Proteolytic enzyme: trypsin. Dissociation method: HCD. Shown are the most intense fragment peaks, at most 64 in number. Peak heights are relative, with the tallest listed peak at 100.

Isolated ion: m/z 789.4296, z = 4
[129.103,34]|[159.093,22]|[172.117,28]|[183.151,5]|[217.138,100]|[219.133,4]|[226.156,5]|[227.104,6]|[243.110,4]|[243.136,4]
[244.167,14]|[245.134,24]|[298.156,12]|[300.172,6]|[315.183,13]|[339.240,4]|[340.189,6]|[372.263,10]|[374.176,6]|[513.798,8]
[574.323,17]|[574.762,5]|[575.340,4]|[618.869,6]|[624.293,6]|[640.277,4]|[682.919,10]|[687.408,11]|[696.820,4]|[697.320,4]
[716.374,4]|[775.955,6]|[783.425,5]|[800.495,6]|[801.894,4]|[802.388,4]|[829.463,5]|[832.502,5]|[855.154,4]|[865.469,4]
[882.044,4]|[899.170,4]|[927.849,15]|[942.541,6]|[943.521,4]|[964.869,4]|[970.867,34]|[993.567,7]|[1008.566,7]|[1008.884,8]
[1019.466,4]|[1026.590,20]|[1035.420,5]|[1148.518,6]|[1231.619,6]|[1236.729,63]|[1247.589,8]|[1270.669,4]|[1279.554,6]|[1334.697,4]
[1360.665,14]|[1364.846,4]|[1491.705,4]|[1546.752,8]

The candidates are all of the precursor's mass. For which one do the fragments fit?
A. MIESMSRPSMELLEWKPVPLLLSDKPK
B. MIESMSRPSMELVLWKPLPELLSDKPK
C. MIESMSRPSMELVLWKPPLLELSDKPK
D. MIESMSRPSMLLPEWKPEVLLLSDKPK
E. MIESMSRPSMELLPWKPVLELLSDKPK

Candidate B. Matching b and y ions: 17 for A, 25 for B, 22 for C, 14 for D and 18 for E.

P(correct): 0.98
Fragment annotation: 217.138 is a_2, 1236.729 is y_11, 970.867 is y_25+++, 129.103 is y_1-H2O, 245.134 is b_2, 159.093 is imm(W), 1026.590 is y_9, 574.323 is y_5, 927.849 is y_24+++, 244.167 is y_2, 315.183 is int(WK), 687.408 is y_6, 372.263 is y_3, 682.919 is y_12++, 513.798 is y_9++, 1008.566 is y_26+++, 775.955 is y_13++, 618.869 is y_11++, 227.104 is int(PE), 374.176 is b_3, 1279.554 is b_11, 300.172 is int(LW), 800.495 is y_7, 340.189 is int(LPE), 832.502 is y_14++, 226.156 is y_2-H2O, 640.277 is b_11++, 855.154 is y_22+++, 339.240 is int(KPL), 243.136 is int(IE), 1491.705 is b_13, 1334.697 is b_23++, 697.320 is b_12++ isotope, 1019.466 is b_9, 696.820 is b_12++, 882.044 is y_15++